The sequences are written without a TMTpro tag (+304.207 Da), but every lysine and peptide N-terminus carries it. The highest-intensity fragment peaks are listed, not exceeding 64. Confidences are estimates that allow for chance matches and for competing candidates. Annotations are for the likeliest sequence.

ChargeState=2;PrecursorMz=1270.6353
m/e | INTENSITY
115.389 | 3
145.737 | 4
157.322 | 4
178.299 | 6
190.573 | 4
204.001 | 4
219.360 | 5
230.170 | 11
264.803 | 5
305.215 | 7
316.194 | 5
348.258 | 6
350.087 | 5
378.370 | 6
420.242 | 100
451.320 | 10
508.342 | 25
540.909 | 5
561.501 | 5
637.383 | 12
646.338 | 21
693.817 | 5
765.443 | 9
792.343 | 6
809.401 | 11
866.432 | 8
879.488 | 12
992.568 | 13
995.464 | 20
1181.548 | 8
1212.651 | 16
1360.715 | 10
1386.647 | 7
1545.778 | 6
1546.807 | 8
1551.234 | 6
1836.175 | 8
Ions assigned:
451.320	y1+
508.342	y2+
637.383	y3+
765.443	y4+
879.488	y5+
992.568	y6+
1212.651	y8+
420.242	b1+
646.338	b3+
809.401	b4+
995.464	b6+
1181.548	b7+
305.215	intact tag
Call: DPEYGEWFGYLNQEGK, probability 99%
Modifications: only the fixed ones; Elemental formula: C105[13C]14H168N22[15N]4O35; Calculated monoisotopic mass: 2539.2516 Da; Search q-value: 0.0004; Order taken from the database: P2-E3, G5-E6, G9-Y10

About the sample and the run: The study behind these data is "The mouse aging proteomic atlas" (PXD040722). Biological source: Mus musculus. Sample conditions: strain: C57BL/6J; genotype: wild type; mixed in run: ages 6, 15, 24 and 30 months. Proteins were subjected to digestion with trypsin. Instrument | Orbitrap Fusion Lumos.